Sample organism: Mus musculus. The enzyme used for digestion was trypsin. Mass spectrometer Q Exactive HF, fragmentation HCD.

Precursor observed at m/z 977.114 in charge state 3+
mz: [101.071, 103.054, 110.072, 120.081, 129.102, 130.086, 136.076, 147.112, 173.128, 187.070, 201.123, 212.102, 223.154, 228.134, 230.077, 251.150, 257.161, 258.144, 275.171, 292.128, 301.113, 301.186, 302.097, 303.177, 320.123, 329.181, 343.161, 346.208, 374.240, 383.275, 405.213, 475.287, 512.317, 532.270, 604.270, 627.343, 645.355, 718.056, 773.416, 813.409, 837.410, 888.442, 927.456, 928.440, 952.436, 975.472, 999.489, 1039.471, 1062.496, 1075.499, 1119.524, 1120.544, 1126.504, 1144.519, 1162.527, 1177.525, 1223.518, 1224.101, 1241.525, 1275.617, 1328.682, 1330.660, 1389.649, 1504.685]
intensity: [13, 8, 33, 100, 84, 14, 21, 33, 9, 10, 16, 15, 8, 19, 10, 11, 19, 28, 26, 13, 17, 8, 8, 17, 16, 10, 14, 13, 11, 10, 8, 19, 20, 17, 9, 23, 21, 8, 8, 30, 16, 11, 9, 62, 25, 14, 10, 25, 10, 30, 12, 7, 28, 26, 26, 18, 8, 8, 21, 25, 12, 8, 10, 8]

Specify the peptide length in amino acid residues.
It contains 26 residues.

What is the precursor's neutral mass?
2928.320 Da, the result of (m/z minus 1.00728) times 3.

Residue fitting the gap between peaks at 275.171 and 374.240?
The observed gap, 99.069, agrees with the residue mass of valine (V), 99.068.

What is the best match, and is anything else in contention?
RLLEDGEDFSLNDALDSSN[+0.9840]SM[+15.9949]QTVQK (95%)

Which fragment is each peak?
101.071	imm Q
120.081	imm F
129.102	y1-H2O
130.086	y1-NH3
147.112	y1
173.128	int SL-CO
187.070	int GE
201.123	int SL
228.134	int LN
230.077	int ND
257.161	y2-H2O
258.144	y2-NH3
275.171	y2
301.113	int NDA
302.097	int EDG
329.181	int QTV
343.161	int LND
374.240	y3
383.275	b3
475.287	y4
512.317	b4
627.343	b5
773.416	y7-CH4SO
813.409	b7
837.410	y7
888.442	y8-CH4SO
928.440	b8
952.436	y8
975.472	y9-CH4SO
1039.471	y9
1062.496	y10-CH4SO
1075.499	b9
1126.504	y10
1144.519	b10-H2O
1162.527	b10
1177.525	y11-CH4SO
1223.518	y11-H2O
1241.525	y11
1275.617	b11
1389.649	b12
1504.685	b13